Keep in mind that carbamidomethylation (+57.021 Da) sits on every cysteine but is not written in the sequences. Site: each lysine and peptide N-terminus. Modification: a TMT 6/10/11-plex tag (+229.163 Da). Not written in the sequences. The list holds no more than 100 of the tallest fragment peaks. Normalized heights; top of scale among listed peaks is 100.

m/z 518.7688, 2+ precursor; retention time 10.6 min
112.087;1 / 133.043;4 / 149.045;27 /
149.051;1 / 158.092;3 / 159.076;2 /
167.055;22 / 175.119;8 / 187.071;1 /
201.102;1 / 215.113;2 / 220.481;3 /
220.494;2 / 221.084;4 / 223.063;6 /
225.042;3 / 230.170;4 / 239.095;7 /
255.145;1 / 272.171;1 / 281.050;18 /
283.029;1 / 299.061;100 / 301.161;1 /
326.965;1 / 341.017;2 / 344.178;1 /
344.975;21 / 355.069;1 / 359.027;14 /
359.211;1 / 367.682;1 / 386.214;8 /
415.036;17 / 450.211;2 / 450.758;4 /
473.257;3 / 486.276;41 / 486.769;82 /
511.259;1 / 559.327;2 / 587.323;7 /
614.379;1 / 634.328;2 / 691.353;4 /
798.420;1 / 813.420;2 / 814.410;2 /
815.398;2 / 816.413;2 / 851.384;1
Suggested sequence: EIDM(+15.99)AGR
Confidence in the match: 90%
Modified residues: oxidation on M4 | Calculated monoisotopic mass: 1035.5222 Da | Share of listed intensity explained: 27% | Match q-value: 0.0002
Matched peaks:
175.119  y1+
450.211  y4+
359.211  b1+
587.323  b3+
158.092  y1-NH3+
215.113  y2-NH3+
386.214  y4-CH4SO+
798.420  b6-CH4SO+
559.327  a3+
486.769  precursor-CH4SO++
112.087  immonium R-NH3
230.170  whole tag

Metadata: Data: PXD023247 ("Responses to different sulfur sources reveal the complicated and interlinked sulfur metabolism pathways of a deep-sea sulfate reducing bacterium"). The biological material was derived from Oceanidesulfovibrio marinus. Recorded for this sample: run type: fraction series; strain: CS1; material: cells. Protein cleavage by trypsin. Instrument: Q Exactive Plus (fragmentation by HCD).